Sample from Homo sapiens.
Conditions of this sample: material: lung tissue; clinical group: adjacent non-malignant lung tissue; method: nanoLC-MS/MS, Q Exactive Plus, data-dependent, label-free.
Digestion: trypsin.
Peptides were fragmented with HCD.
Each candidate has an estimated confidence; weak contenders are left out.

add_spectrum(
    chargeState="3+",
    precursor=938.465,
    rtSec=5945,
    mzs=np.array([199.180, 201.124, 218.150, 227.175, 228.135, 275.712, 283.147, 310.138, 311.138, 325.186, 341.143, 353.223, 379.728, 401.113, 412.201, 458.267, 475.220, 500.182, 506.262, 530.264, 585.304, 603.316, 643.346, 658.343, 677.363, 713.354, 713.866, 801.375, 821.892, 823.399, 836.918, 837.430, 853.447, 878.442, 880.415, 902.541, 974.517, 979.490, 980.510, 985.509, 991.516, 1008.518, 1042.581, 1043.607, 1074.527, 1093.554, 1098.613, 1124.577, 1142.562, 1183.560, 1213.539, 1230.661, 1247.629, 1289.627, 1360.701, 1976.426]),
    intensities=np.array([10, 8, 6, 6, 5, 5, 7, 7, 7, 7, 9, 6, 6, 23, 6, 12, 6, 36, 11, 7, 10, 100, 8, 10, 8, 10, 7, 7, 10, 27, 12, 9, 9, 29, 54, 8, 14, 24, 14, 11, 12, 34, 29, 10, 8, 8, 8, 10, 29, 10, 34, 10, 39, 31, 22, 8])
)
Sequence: NSNTLLNLDPENVVFYVGGYPPDFK at M+1
ID confidence: 75%
Other contenders: NSNTLLNLDPEN(deam)VVFYVGGYPPDFK (10%)
The extra dalton could be deamidation or an isotope peak.
Measured neutral mass: 2812.373 Da (M+1 peak)
Labelled peaks, assuming the first:
mz,ion
310.138,PPD internal
412.201,y(7)(2+)
506.262,y(4)
530.264,b(5)
585.304,y(5)-18
603.316,y(5)
643.346,b(6)
823.399,y(7)
853.447,b(8)-17
880.415,y(8)
979.490,y(9)
985.509,b(9)
1142.562,y(10)
1289.627,y(11)